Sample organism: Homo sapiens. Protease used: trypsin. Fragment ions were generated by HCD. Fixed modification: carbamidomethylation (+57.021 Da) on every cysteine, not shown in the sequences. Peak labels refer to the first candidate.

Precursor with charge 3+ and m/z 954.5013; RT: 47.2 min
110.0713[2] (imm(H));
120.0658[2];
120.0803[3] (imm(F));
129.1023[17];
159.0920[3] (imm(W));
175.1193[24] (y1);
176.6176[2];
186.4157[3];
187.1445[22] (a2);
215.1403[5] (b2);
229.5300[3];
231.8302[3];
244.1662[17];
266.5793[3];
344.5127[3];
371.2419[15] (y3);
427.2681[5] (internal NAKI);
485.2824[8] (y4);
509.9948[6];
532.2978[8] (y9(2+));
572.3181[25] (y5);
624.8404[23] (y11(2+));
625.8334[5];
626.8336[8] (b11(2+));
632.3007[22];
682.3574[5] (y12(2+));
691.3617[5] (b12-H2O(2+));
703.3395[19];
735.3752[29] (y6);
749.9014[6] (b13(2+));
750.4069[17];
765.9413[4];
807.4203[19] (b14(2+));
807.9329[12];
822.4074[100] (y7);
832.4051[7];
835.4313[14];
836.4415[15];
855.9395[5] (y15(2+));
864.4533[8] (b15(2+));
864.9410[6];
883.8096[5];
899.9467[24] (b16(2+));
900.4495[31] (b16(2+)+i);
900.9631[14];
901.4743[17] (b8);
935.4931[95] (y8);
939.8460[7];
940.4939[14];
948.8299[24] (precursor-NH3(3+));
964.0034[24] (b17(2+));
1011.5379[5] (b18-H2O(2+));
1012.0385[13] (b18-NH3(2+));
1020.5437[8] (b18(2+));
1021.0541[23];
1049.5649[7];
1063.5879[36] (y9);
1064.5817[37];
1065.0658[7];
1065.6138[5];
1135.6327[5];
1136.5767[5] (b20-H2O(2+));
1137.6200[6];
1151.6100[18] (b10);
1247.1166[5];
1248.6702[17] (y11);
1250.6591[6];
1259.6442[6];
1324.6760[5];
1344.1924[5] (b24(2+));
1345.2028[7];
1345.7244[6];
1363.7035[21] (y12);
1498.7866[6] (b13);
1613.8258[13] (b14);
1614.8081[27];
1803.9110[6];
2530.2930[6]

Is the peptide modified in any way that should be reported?
Negative.

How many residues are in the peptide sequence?
It has 25 residues.

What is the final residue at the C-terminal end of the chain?
Arginine, R.

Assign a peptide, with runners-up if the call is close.
TLMGWGVRHITFVDNAKISYSNPVR
Confidence: 99%

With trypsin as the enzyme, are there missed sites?
The enzyme failed to cut after R8 and K17, giving a count of 2.